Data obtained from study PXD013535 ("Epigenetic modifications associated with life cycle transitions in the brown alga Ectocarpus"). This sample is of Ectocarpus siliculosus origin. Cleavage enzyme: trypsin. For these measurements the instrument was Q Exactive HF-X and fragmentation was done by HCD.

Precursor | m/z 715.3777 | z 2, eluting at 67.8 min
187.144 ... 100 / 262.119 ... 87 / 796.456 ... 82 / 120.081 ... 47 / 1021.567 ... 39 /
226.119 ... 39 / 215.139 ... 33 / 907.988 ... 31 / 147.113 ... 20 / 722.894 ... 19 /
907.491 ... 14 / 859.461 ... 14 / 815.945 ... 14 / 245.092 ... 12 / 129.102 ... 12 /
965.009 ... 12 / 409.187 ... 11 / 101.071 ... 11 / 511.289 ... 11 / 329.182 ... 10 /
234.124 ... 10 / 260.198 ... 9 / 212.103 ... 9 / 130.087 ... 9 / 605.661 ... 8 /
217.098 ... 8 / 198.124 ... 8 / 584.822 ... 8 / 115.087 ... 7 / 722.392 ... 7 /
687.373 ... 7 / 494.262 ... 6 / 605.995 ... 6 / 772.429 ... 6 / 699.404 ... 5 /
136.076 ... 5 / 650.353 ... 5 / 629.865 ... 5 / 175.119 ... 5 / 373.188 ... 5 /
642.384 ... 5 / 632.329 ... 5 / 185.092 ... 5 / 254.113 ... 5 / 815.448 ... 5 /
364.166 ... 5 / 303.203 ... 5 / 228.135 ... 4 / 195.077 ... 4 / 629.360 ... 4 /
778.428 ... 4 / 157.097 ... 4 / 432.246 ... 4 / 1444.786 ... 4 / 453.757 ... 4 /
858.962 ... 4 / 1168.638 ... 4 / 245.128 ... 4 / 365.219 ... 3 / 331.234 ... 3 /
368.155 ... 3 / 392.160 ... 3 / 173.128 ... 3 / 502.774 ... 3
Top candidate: FNFPQPGPIEGVK
Reliability: secure, 99%
PTMs: none; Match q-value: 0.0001; Measured neutral mass: 1428.741 Da
Annotation: 262.12 [b(2)+], 796.46 [y(8)+], 120.08 [imm(F)], 1021.57 [y(10)+], 226.12 [int(PQ)], 147.11 [y(1)+], 907.49 [y(9)-NH3+], 245.09 [b(2)-NH3+], 129.10 [y(1)-H2O+], 409.19 [b(3)+], 101.07 [imm(Q)], 511.29 [y(10)++], 234.12 [a(2)+], 130.09 [y(1)-NH3+], 198.12 [int(PQ-CO)], 584.82 [y(11)++], 494.26 [int(PGPIE)], 699.40 [y(7)+], 373.19 [int(FPQ)], 642.38 [y(6)+], 303.20 [y(3)+], 157.10 [int(GV)], 432.25 [y(4)+], 453.76 [y(9)-H2O++], 1168.64 [y(11)+], 245.13 [int(FP)], 365.22 [int(PGPI)], 392.16 [b(3)-NH3+], 502.77 [y(10)-NH3++]